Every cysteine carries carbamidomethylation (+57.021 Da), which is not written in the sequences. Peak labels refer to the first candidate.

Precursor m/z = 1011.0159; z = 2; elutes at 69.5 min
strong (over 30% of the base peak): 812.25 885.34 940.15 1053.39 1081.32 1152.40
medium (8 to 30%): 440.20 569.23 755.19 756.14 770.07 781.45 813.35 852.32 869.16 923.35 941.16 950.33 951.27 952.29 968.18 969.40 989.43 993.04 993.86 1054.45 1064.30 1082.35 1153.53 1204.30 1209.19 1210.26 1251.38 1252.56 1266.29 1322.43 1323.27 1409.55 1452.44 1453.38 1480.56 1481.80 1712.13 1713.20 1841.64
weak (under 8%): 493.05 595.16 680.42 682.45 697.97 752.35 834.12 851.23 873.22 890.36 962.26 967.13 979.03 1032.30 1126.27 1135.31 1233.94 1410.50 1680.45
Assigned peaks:
m/z 440.20: y3
m/z 569.23: y4
m/z 697.97: y5
m/z 755.19: y6
m/z 812.25: y7
m/z 940.15: y8
m/z 1053.39: y9
m/z 1152.40: y10
m/z 1251.38: y11
m/z 1322.43: y12
m/z 1409.55: y13
m/z 1480.56: y14
m/z 770.07: b9
m/z 869.16: b10
m/z 968.18: b11
m/z 1081.32: b12
m/z 1209.19: b13
m/z 1266.29: b14
m/z 1452.44: b16
m/z 1135.31: y10-NH3
m/z 595.16: b7-NH3
m/z 752.35: b9-H2O
m/z 851.23: b10-H2O
m/z 950.33: b11-H2O
m/z 951.27: b11-NH3
m/z 1064.30: b12-NH3
m/z 813.35: y7 iso1
m/z 941.16: y8 iso1
m/z 952.29: b11-NH3 iso1
m/z 1054.45: y9 iso1
m/z 1082.35: b12 iso1
m/z 1153.53: y10 iso1
m/z 1210.26: b13 iso1
m/z 1252.56: y11 iso1
m/z 1323.27: y12 iso1
m/z 1410.50: y13 iso1
m/z 1453.38: b16 iso1
Best hit: NGAVQAASAVVLQGGEEMQR(+6.02)
Probability: 0.99
PTMs: a heavy SILAC label on R20; Chemical formula: C76[13C]6H139N27O30S; Precursor error: +3.4 ppm; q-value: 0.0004; Protein: Xaa-Pro dipeptidase (Pepd, Q11136)

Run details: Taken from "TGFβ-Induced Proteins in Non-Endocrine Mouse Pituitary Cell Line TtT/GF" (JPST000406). The sample analysed here came from Mus musculus. The sample: strain: TtT/GF; material: cultured cells; silac mix: vehicle (light) and SB431542 TGFβ receptor I inhibitor (heavy); fraction: fraction 4. The proteins had been digested by trypsin. The spectra were recorded on LTQ Orbitrap. Fragment masses are of low resolution, good to about 0.5 m/z.